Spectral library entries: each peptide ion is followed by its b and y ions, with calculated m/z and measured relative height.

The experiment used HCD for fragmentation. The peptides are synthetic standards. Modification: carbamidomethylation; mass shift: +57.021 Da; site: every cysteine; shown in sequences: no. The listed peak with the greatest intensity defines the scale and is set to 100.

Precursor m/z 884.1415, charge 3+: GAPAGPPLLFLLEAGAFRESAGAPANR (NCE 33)
129.066 3 b2
175.119 47 y1
226.119 54 b3
297.156 8 b4
354.177 15 b5
457.252 12 y4
585.310 6 y6
588.299 4 y11++
652.329 10 y13++
656.347 4 y7
687.847 38 y14++
743.379 12 y8
752.369 29 y15++
808.911 30 y16++
865.453 46 y17++
938.987 91 y18++
954.523 4 b19++
995.529 68 y19++
1052.071 24 y20++
1100.597 100 y21++
1149.124 77 y22++
1177.634 90 y23++
1213.153 49 y24++
1261.679 11 y25++

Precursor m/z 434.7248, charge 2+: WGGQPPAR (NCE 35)
175.119 25 y1
220.634 10 y4++
244.108 8 b2
246.156 3 y2
301.130 17 b3
343.209 12 y3
429.188 2 b4
440.262 100 y4
568.320 8 y5
625.342 27 y6
682.363 86 y7

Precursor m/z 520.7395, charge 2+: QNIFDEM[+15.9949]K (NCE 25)
147.113 6 y1
243.109 20 b2
294.148 20 y2
343.147 3 y5++
356.193 11 b3
399.689 11 y6++
423.191 17 y3
456.710 1 y7++
538.218 68 y4
618.288 2 b5
685.286 100 y5
747.331 1 b6
798.370 30 y6
894.366 1 b7
912.413 8 y7

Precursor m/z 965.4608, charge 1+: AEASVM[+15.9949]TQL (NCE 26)
201.087 6 b2
260.160 17 y2
272.124 9 b3
361.208 20 y3
458.225 25 b5
508.244 100 y4
605.260 59 b6
607.312 18 y5
694.344 9 y6
706.308 34 b7
765.381 21 y7
834.366 51 b8

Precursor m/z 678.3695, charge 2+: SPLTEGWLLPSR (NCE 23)
175.119 5 y1
185.092 18 b2
262.151 4 y2
298.176 23 b3
359.204 100 y3
399.224 19 b4
472.288 39 y4
528.266 19 b5
529.785 1 y9++
585.288 7 b6
585.372 22 y5
634.854 13 y11++
771.367 4 b7
771.451 7 y6
828.473 33 y7
884.451 14 b8
957.515 17 y8
997.535 16 b9
1058.563 20 y9
1171.647 7 y10